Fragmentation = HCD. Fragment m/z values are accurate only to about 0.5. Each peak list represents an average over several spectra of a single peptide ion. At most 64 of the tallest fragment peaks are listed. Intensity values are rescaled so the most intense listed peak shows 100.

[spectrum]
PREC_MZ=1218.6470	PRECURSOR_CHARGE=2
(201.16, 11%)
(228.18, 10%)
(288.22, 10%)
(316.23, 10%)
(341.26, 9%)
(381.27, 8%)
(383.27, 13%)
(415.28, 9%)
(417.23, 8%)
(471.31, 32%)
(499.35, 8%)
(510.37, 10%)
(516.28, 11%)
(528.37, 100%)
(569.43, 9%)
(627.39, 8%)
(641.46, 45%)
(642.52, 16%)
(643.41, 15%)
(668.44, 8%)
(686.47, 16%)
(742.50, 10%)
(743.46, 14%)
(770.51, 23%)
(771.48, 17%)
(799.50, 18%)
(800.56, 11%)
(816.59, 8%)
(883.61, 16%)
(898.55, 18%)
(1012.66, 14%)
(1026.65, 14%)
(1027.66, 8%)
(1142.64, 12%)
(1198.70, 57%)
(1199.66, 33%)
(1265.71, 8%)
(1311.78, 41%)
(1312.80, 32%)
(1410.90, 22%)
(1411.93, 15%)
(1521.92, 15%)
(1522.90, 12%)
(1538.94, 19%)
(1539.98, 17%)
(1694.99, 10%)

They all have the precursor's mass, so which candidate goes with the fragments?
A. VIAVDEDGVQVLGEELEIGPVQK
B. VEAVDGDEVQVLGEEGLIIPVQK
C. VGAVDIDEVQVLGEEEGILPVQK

Candidate A. Tally of matched b and y ions: 17 for A, 4 for B and 11 for C.

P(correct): 0.99
Assigned peaks: 471.31 (y4), 528.37 (y5), 641.46 (y6), 770.51 (y7), 883.61 (y8), 1012.66 (y9), 1198.70 (y11), 1311.78 (y12), 1410.90 (y13), 1538.94 (y14), 1694.99 (y16), 383.27 (b4), 627.39 (b6), 742.50 (b7), 799.50 (b8), 898.55 (b9), 1026.65 (b10), 510.37 (y5-H2O), 1521.92 (y14-NH3), 642.52 (y6 13C), 800.56 (b8 13C), 1027.66 (b10 13C), 1199.66 (y11 13C), 1312.80 (y12 13C), 1411.93 (y13 13C), 1522.90 (y14-NH3 13C), 1539.98 (y14 13C)